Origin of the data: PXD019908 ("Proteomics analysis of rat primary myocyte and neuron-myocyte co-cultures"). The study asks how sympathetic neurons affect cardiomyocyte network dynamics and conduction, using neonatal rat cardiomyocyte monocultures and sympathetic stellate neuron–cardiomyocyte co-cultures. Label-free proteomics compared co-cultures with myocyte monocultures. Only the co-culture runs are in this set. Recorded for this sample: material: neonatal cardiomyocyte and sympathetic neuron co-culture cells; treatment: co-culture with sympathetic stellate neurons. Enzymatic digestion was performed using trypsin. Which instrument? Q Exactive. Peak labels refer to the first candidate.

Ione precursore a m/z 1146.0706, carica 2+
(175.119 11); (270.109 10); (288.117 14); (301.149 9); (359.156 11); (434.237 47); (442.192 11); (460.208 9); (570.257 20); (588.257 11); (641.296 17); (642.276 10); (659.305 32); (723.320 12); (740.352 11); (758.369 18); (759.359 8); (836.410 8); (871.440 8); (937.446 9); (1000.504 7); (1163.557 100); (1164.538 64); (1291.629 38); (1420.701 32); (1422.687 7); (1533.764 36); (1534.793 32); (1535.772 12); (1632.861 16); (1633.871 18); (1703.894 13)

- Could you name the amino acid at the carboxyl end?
  Arginine, i.e. R.

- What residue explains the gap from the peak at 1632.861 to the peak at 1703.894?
  The separation is 71.033, consistent with alanine (A) at residue mass 71.037.

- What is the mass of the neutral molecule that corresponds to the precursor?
  The neutral mass is 2290.127 Da, from (m/z − 1.00728) × 2.

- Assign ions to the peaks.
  {"175.119": "y1", "434.237": "y4", "723.320": "y7", "836.410": "y8", "937.446": "y9", "1163.557": "y11", "1291.629": "y12", "1420.701": "y13", "1533.764": "y14", "1632.861": "y15", "1703.894": "y16", "288.117": "b3", "359.156": "b4", "460.208": "b5", "588.257": "b6", "659.305": "b7", "758.369": "b8", "871.440": "b9", "1000.504": "b10", "270.109": "b3-H2O", "442.192": "b5-H2O", "570.257": "b6-H2O", "641.296": "b7-H2O", "642.276": "b7-NH3", "740.352": "b8-H2O", "301.149": "internal ATQ", "1633.871": "y15 13C"}

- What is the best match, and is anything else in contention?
  ASEATQAVLEKPETLSSDASTR (99%)

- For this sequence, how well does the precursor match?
  We calculate m/z 1146.0717, so the error is -1.0 ppm.

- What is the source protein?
  Very long-chain specific acyl-CoA dehydrogenase, mitochondrial (Acadvl, P45953), residues 41 to 62.

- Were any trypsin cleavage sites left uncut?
  The peptide contains none.